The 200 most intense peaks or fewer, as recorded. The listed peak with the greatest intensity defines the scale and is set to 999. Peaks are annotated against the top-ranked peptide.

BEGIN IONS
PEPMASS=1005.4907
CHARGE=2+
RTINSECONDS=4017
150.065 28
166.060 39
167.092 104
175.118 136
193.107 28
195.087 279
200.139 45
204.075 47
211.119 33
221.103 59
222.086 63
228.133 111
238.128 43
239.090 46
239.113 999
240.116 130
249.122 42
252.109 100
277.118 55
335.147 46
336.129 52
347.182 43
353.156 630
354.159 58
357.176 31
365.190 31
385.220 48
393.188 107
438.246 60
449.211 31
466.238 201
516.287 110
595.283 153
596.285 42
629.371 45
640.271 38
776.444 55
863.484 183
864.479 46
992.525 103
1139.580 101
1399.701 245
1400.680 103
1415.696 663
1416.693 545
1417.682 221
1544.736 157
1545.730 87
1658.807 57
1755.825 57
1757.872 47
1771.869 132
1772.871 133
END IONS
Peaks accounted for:
  175.118 y1 +R
  516.287 y4 +NNL
  629.371 y5 +I
  776.444 y6 +F
  863.484 y7 +S
  992.525 y8 +E
  1139.580 y9 +F
  1415.696 y11 +P[Oxidation]Y
  1544.736 y12 +E
  1771.869 y14 +NL
  239.113 b2 +TH
  353.156 b3 +N
  466.238 b4 +L
  595.283 b5 +E
  385.220 y3-NH3
  221.103 b2-H2O
  335.147 b3-H2O
  336.129 b3-NH3
  449.211 b4-NH3
  211.119 a2
  438.246 a4
  200.139 int(NL-CO)
  228.133 int(NL)
  249.122 int(P[Oxidation]Y-CO)
  252.109 int(HN)
  277.118 int(P[Oxidation]Y)
  357.176 int(NLE)
  365.190 int(HNL)
  240.116 b2 iso1
  354.159 b3 iso1
  596.285 b5 iso1
  1416.693 y11 iso1
  1545.730 y12 iso1
  1772.871 y14 iso1
Peptide: THNLEP[Oxidation]YFESFINNLR
Confidence: favoured, 75%
Next best: -
Precursor neutral mass: 2008.967 Da

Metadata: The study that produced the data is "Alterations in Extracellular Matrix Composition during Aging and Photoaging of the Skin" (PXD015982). Derived from Homo sapiens. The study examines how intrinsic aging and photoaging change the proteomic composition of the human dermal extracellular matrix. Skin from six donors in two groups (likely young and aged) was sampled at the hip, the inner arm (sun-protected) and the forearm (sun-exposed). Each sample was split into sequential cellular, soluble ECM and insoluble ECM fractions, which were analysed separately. Recorded for this sample: material: skin, inner arm (sun-protected). Protein digestion was performed with trypsin. What were the spectra measured on? LTQ Orbitrap Velos.